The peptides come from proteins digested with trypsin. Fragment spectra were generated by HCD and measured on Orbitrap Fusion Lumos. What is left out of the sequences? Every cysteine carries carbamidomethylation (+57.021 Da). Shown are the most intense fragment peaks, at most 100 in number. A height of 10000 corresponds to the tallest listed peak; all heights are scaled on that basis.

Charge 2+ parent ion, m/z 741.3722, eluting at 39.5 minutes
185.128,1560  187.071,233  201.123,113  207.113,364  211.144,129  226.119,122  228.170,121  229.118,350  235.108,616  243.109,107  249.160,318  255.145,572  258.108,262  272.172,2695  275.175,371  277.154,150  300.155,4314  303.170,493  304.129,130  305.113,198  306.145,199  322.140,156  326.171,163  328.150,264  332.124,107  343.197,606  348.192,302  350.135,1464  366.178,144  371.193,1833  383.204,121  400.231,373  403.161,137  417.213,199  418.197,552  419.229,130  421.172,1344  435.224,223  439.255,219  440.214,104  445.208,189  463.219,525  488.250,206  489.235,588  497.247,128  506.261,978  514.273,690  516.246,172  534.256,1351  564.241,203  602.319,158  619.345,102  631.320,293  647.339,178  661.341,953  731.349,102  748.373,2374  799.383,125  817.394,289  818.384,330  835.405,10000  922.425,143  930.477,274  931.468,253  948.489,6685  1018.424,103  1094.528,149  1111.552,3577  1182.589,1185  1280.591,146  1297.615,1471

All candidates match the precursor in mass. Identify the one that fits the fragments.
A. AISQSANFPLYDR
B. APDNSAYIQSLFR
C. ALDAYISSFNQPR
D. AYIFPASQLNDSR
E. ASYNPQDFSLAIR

C, which is ALDAYISSFNQPR. b and y ions matched to peaks: 2 for A, 0 for B, 15 for C, 2 for D and 1 for E.

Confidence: confident
Peak annotations: b2 (185.128), int(DA) (187.071), int(IS) (201.123), int(AY-CO) (207.113), int(QP) (226.119), int(LD) (229.118), int(AY) (235.108), int(NQ) (243.109), int(YI-CO) (249.160), y2-NH3 (255.145), y2 (272.172), int(YI) (277.154), b3 (300.155), int(SSF-H2O) (304.129), int(SSF) (322.140), a4 (343.197), int(AYI) (348.192), int(DAY) (350.135), y6-NH3++ (366.178), b4 (371.193), y3-NH3 (383.204), y3 (400.231), int(AYIS) (435.224), int(LDAY) (463.219), y4-NH3 (497.247), a5 (506.261), y4 (514.273), b5-H2O (516.246), b5 (534.256), a6 (619.345), b6 (647.339), y5 (661.341), y6-NH3 (731.349), y6 (748.373), y7-H2O (817.394), y7-NH3 (818.384), y7 (835.405), y8-H2O (930.477), y8-NH3 (931.468), y8 (948.489), y9-NH3 (1094.528), y9 (1111.552), y10 (1182.589), y11-NH3 (1280.591), y11 (1297.615)